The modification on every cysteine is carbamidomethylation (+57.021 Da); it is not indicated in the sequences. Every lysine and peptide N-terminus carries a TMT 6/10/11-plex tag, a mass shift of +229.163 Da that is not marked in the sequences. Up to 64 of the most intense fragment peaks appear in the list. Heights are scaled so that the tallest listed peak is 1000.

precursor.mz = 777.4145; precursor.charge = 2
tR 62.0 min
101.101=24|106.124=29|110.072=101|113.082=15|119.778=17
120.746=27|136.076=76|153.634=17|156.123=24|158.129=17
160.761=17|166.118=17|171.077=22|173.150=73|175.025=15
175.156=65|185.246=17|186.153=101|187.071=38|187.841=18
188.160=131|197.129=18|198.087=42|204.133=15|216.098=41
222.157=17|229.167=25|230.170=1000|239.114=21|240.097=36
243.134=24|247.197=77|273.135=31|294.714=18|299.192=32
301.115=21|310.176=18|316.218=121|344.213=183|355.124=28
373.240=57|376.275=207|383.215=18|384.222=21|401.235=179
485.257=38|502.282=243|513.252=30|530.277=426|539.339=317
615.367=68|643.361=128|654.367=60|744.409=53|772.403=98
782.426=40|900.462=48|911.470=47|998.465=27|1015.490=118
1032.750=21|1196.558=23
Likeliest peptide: NGELEQDYK - high, 99%
Mass error: +0.4 ppm
Share of listed intensity explained: 73%
Backbone bonds with an ion: 8 of 8
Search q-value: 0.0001
Residues whose order the peaks leave open: none
Matched peaks:
- immonium Y, 136.076
- internal GE, 187.071
- whole tag, 230.170
- internal EL, 243.134
- a1, 316.218
- b1, 344.213
- a2, 373.240
- y1, 376.275
- b2, 401.235
- a3, 502.282
- b3-NH3, 513.252
- b3, 530.277
- y2, 539.339
- a4, 615.367
- b4, 643.361
- y3, 654.367
- a5, 744.409
- b5, 772.403
- y4, 782.426
- b6, 900.462
- y5, 911.470
- b7-NH3, 998.465
- b7, 1015.490

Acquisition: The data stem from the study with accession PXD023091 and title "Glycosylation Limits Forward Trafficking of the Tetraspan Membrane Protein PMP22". Organism of origin: Homo sapiens. The enzyme used for digestion was trypsin. Method used for fragmentation: HCD.